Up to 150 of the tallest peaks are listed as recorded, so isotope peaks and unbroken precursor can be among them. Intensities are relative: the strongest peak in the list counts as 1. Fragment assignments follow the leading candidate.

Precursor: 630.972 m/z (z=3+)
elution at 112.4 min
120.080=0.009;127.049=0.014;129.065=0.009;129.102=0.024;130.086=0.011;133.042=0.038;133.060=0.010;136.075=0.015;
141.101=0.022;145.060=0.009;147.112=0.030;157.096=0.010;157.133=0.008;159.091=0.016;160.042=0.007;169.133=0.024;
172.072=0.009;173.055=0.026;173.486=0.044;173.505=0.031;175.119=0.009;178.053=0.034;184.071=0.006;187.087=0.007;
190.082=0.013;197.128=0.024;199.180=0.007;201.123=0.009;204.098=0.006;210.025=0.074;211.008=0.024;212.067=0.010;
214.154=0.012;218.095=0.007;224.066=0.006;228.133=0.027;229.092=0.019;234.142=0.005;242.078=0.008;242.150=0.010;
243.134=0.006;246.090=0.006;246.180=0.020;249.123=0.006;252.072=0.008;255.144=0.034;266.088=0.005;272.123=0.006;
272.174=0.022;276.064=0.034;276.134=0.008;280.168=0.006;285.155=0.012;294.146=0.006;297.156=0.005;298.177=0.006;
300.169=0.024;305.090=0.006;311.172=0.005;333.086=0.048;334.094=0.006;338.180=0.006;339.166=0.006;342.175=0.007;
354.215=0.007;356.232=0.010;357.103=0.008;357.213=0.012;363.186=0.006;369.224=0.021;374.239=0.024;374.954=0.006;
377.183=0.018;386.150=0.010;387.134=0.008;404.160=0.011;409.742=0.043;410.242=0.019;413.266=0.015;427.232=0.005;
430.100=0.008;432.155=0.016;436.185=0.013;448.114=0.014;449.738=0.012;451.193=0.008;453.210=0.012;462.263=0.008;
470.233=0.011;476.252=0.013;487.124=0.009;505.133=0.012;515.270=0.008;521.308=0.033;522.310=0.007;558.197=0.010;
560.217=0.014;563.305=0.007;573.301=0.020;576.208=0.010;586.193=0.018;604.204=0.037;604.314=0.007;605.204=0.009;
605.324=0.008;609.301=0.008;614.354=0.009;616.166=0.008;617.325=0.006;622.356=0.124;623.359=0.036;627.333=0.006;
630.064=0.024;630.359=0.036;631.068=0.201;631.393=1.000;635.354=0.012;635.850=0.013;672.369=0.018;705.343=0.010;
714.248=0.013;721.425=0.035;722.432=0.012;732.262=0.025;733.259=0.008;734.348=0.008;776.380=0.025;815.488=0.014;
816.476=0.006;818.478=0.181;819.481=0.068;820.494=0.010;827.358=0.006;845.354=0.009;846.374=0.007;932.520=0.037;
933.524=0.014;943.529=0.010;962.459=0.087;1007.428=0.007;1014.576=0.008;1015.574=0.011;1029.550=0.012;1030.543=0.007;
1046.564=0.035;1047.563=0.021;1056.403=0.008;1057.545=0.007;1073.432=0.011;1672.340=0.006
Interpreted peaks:
147.112 y1 +K
246.180 y2 +V
374.239 y3 +Q
521.308 y4 +F
622.356 y5 +T
721.425 y6 +V
818.478 y7 +P
409.742 y7^2
932.520 y8 +N
1046.564 y9 +N
173.055 b2 +GD
333.086 b3 +C[Carbamidomethyl]
448.114 b4 +D
505.133 b5 +G
604.204 b6 +V
732.262 b7 +Q
845.354 b8 +I
1073.432 b10 +NN
129.102 y1-H2O
130.086 y1-NH3
356.232 y3-H2O
357.213 y3-NH3
605.324 y5-NH3
515.270 y9-NH3^2
635.354 y11-H2O^2
635.850 y11-NH3^2
430.100 b4-H2O
487.124 b5-H2O
586.193 b6-H2O
714.248 b7-H2O
1056.403 b10-NH3
145.060 a2
305.090 a3
576.208 a6
157.096 internal GV
169.133 internal PV-CO
197.128 internal PV
201.123 internal VT
214.154 internal QI-CO
228.133 internal VQ
229.092 internal NN
242.150 internal QI
249.123 internal TF
272.123 internal DGV
276.064 internal DC[Carbamidomethyl]
276.134 internal FQ
280.168 internal PVT-H2O
285.155 internal GVQ
298.177 internal PVT
311.172 internal NPV
342.175 internal INN
377.183 internal TFQ
432.155 internal C[Carbamidomethyl]DGV
470.233 internal QINN
476.252 internal VTFQ
573.301 internal PVTFQ
672.369 internal PVTFQV
120.080 F immonium
133.042 C(cam) immonium
410.242 y7^2+i
522.310 y4+i
605.204 b6+i
623.359 y5+i
722.432 y6+i
733.259 b7+i
819.481 y7+i
933.524 y8+i
1047.563 y9+i
Match: GDC[Carbamidomethyl]DGVQINNPVTFQVK (prob. 99%)
Mods: carbamidomethylation on C3; Formula: C80H127N23O28S; Monoisotopic mass: 1889.8942 Da; Species: Mus musculus
Likely co-fragmented peptide: LWWADQVSEK (2+, m/z 631.31): b2 300.169, y3 363.186, y6 705.343, y7 776.380, y8 962.459

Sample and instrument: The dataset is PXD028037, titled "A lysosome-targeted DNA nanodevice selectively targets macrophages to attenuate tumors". Derived from Mus musculus. The protein sample was treated with trypsin for digestion. Mass spectrometer: Orbitrap Fusion Lumos. Fragmentation method: HCD.